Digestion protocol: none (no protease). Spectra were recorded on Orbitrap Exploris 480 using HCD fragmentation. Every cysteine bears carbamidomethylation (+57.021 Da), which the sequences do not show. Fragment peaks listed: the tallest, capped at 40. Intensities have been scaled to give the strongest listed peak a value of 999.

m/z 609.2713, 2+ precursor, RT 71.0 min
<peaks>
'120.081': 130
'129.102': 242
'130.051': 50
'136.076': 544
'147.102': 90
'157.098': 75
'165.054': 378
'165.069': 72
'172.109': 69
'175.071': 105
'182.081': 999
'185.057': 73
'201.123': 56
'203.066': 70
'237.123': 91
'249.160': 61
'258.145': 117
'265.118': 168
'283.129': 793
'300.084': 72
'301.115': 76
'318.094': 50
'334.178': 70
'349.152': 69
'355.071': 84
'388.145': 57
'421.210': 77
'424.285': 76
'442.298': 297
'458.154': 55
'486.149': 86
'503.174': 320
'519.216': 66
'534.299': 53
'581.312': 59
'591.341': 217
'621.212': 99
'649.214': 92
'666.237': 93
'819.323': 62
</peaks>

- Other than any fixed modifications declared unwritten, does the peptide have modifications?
  No modification to report.

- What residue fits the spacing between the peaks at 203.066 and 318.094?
  gap=115.028; residue=aspartate (D); residue mass=115.027

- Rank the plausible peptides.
  DSDNAYIGVTY, probability 99%

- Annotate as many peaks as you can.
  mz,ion
129.102,internal GV-CO
136.076,imm Y
157.098,internal GV
175.071,a2
182.081,y1
185.057,b2-H2O
201.123,internal VT
203.066,b2
258.145,internal GVT
265.118,y2-H2O
283.129,y2
300.084,b3-H2O
301.115,internal DNA
318.094,b3
334.178,internal YIG
349.152,internal NAY
388.145,internal SDNA
421.210,y4-H2O
486.149,b5-NH3
503.174,b5
649.214,b6-NH3
666.237,b6
819.323,b8-NH3

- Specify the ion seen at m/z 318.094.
  The ion b3 accounts for m/z 318.094: the first 3 residues (DSD), charge 1+.

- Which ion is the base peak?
  m/z: 182.081 | Ion: y1 | Description: the last residue (Y), charge 1+

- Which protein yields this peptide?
  Platelet-derived growth factor receptor alpha (PDGFRA, P16234), residues 983 to 993.

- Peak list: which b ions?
  b2, b3, b5 and b6.